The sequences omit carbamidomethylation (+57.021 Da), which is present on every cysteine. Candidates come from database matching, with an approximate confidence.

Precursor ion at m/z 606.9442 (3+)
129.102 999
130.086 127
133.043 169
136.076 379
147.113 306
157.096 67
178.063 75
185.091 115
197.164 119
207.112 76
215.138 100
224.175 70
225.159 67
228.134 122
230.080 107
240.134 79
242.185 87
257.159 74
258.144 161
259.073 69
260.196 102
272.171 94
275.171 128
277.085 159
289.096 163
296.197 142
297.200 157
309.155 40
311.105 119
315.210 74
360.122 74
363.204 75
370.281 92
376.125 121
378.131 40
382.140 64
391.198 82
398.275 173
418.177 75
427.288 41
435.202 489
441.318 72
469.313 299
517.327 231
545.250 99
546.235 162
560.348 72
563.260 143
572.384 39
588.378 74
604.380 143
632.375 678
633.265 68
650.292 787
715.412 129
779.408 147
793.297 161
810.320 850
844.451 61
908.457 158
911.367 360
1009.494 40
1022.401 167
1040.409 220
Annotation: 147.113: y1; 275.171: y2; 435.202: y3; 563.260: y4; 650.292: y5; 810.320: y6; 911.367: y7; 1040.409: y8; 242.185: b2; 398.275: b4; 469.313: b5; 632.375: b6; 779.408: b7; 908.457: b8; 1009.494: b9; 129.102: y1-18; 130.086: y1-17; 257.159: y2-18; 258.144: y2-17; 418.177: y3-17; 545.250: y4-18; 546.235: y4-17; 633.265: y5-17; 793.297: y6-17; 1022.401: y8-18; 224.175: b2-18; 225.159: b2-17; 715.412: b7-64; 844.451: b8-64; 370.281: a4; 441.318: a5; 604.380: a6; 157.096: int(GV); 228.134: int(GVA); 259.073: int(M[+15.9949]E-18); 277.085: int(M[+15.9949]E); 289.096: int(QC); 311.105: int(YM[+15.9949]); 360.122: int(M[+15.9949]ET-18); 376.125: int(CSQ); 378.131: int(M[+15.9949]ET); 382.140: int(AYM[+15.9949]); 391.198: int(GVAY); 133.043: imm. C(cam); 136.076: imm. Y
Leading candidate: KIGVAYM[+15.9949]ETCSQCQK
Chance of being right: 0.99
Alternative assignments: none
PTMs: oxidation on M7 | Chemical formula: C74H123N21O26S3 | Calculated mass: 1817.8110 Da | Share of listed intensity explained: 84% | Residues the ladder does not order: K1-I2, G3-V4

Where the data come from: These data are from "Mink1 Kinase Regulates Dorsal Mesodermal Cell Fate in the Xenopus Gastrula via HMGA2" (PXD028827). Sample from Xenopus tropicalis. Experimental condition: material: whole embryo lysate, soluble fraction; genotype: mink1 crispant; treatment: Cas9 with mink1 sgRNA injection; time: stage 10. Instrument for these spectra: LTQ Orbitrap Elite.